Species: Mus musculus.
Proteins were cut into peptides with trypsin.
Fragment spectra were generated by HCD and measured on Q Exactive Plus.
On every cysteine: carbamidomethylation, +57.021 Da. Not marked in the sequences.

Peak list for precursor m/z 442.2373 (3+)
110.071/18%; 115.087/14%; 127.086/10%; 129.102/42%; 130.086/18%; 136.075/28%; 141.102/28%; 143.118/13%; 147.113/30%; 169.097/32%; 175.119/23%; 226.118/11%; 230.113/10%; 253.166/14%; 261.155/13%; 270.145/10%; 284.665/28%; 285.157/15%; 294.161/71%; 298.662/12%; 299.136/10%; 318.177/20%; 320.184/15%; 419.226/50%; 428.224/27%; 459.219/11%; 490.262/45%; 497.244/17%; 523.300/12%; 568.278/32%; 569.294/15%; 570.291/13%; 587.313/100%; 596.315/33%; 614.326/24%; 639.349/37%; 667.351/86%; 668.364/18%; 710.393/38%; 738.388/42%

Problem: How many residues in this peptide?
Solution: 14 residues.

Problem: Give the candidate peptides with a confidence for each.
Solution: VGRDPAAAPATGNK (confident, 99%)

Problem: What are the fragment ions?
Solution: {"129.102": "a2", "130.086": "y1-NH3", "141.102": "int PA-CO", "147.113": "y1", "169.097": "int PA", "230.113": "int ATG", "261.155": "y2", "270.145": "int PAT", "285.157": "y6-H2O++", "294.161": "y6++", "298.662": "b6++", "318.177": "y3", "419.226": "y4", "428.224": "b4", "490.262": "y5", "570.291": "y6-NH3", "587.313": "y6", "596.315": "b6", "667.351": "b7", "710.393": "a8", "738.388": "b8"}